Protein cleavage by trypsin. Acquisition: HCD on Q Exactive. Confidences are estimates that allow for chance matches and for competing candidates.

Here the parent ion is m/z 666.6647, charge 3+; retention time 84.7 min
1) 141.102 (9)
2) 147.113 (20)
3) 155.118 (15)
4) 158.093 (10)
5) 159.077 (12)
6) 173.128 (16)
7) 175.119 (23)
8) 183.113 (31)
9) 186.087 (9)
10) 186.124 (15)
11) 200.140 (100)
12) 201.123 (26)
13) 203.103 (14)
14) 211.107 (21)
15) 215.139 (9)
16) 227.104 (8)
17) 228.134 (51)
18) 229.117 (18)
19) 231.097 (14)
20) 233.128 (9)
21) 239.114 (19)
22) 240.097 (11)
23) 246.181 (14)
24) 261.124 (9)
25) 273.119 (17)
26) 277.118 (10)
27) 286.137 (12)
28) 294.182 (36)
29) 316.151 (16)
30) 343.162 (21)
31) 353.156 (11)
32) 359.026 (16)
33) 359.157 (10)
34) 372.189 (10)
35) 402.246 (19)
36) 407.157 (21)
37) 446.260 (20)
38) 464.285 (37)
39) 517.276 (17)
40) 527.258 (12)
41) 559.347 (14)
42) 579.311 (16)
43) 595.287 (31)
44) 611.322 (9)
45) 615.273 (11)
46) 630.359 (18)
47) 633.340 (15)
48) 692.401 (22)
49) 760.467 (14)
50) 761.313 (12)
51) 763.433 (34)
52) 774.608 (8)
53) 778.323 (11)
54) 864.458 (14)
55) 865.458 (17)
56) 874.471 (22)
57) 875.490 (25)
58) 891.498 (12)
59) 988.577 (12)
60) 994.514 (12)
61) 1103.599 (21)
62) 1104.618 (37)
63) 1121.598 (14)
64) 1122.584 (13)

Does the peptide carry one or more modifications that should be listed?
No, none to report.

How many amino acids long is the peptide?
Its length is 18 residues.

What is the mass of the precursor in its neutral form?
It comes to 1996.972 Da, via (m/z − 1.00728) × 3.

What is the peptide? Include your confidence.
SANVENYVTEQALDGLFK
Confidence in the match: almost certain

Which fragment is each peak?
147.113 y(1); 159.077 b(2); 273.119 b(3); 286.137 int LDG; 294.182 y(2); 343.162 int NVE; 359.157 int TEQ; 372.189 b(4); 407.157 int ENY; 464.285 y(4); 579.311 y(5); 615.273 b(6); 692.401 y(6); 761.313 b(7)-NH3; 763.433 y(7); 778.323 b(7); 874.471 y(8)-NH3; 891.498 y(8); 1121.598 y(10)